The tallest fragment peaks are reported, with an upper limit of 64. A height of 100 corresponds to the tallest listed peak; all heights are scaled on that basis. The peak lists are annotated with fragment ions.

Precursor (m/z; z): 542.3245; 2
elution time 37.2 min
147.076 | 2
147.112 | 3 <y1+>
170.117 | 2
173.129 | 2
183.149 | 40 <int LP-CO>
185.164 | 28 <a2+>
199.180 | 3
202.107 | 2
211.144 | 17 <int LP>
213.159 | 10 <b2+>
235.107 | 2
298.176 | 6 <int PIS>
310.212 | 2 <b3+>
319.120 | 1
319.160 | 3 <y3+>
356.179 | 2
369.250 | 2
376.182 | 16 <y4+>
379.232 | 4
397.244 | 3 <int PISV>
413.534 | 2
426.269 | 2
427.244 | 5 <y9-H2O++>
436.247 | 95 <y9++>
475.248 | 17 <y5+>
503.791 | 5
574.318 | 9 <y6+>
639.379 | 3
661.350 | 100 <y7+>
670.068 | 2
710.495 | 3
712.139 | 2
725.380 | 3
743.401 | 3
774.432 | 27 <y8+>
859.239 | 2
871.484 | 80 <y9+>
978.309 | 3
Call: VLPISVVGGDK
Reliability: near certain
Not ruled out: none in contention
Elemental formula: C49H86N12O15
Calculated mass: 1082.6336 Da
Intensity explained: 90%
Cleavages seen: 8 of 10
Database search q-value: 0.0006

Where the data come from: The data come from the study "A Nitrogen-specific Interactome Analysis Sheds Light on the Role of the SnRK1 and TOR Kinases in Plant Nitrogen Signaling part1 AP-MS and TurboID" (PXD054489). Species sampled: Arabidopsis thaliana. Sample details: strain: PSB-D cell culture; material: cell suspension culture cells. The proteins underwent trypsin digestion. Analysis was carried out on Q Exactive.